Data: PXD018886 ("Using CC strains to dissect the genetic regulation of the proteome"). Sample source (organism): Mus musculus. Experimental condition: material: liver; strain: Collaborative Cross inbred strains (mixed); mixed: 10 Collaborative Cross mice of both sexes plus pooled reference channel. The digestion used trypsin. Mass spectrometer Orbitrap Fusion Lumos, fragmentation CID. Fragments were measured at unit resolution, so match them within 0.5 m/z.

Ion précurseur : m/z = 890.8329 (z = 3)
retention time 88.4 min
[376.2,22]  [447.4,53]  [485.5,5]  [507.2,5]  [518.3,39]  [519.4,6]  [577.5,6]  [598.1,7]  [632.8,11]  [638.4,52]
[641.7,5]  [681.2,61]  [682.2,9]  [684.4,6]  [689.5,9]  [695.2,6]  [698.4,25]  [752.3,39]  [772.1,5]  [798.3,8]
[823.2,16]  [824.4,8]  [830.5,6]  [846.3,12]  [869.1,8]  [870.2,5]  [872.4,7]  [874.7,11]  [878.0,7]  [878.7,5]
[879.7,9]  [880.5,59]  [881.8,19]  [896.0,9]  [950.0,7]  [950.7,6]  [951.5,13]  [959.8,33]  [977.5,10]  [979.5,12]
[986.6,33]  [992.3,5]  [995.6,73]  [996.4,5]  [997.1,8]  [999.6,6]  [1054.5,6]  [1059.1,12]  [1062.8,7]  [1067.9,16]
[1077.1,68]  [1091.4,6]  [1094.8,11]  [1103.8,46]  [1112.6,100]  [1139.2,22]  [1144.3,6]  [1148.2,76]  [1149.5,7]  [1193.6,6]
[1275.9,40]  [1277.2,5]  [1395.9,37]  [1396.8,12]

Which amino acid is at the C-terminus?
Lysine (K)

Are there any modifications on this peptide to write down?
Yes. Modification(s): a TMT 6/10/11-plex tag on K24.

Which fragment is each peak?
y(1) (376.2); y(2) (447.4); y(3) (518.3); y(4) (681.2); y(5) (752.3); y(6) (823.2); y(7) (880.5); y(8) (979.5); y(11) (1275.9); y(11)^2+ (638.4); y(17)^2+ (950.0); y(21)^2+ (1144.3); y(22)^2+ (1193.6); b(5) (598.1); b(12)^2+ (641.7); b(13) (1395.9); b(13)^2+ (698.4); b(16)^2+ (846.3); b(17)^2+ (896.0); b(19)^2+ (959.8); b(20)^2+ (995.6); b(21)^2+ (1077.1); b(22)^2+ (1112.6); b(23)^2+ (1148.2); b(12)-H2O^2+ (632.8); b(13)-H2O^2+ (689.5); b(20)-H2O^2+ (986.6); b(21)-H2O^2+ (1067.9); b(22)-H2O^2+ (1103.8); b(23)-H2O^2+ (1139.2); y(3) 13C (519.4); y(4) 13C (682.2); y(6) 13C (824.4); b(13) 13C (1396.8)

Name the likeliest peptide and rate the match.
HFVTISSPLATQIPQAVGAAYAAK[TMT6plex]
Match probability: 99%

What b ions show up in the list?
b5, b12, b13, b16, b17, b19, b20, b21, b22 and b23.

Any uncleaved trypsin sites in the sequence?
There are none.